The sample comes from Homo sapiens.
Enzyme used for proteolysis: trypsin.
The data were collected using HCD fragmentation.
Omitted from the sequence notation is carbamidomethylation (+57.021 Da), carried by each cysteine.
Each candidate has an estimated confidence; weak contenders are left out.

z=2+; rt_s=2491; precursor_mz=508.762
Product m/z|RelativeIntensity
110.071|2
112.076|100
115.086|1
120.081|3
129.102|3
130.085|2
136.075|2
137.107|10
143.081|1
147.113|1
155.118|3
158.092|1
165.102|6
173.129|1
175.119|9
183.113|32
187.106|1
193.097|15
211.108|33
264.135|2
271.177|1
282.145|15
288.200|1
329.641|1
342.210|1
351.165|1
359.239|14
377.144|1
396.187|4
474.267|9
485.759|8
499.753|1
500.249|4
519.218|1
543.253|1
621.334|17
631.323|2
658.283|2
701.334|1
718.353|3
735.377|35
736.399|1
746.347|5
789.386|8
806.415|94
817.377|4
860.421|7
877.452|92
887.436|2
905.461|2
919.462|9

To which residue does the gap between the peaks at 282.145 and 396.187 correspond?
Taking the difference yields 114.042, in agreement with asparagine (N), residue mass 114.043.

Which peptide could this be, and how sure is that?
[Acetyl]-PAANFDAIR
Est. probability: 0.99

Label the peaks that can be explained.
a1 = 112.076, internal AA-CO = 115.086, immonium F = 120.081, internal AA = 143.081, y1-NH3 = 158.092, y1 = 175.119, a2 = 183.113, b2-H2O = 193.097, b2 = 211.108, b3-H2O = 264.135, y2-NH3 = 271.177, b3 = 282.145, y2 = 288.200, y3-NH3 = 342.210, y3 = 359.239, internal NFD = 377.144, b4 = 396.187, y4 = 474.267, precursor-H2O++ = 499.753, precursor-NH3++ = 500.249, b5 = 543.253, y5 = 621.334, b6 = 658.283, y6-NH3 = 718.353, y6 = 735.377, y7-NH3 = 789.386, y7 = 806.415, y8-NH3 = 860.421, y8 = 877.452

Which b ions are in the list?
b2, b3, b4, b5 and b6.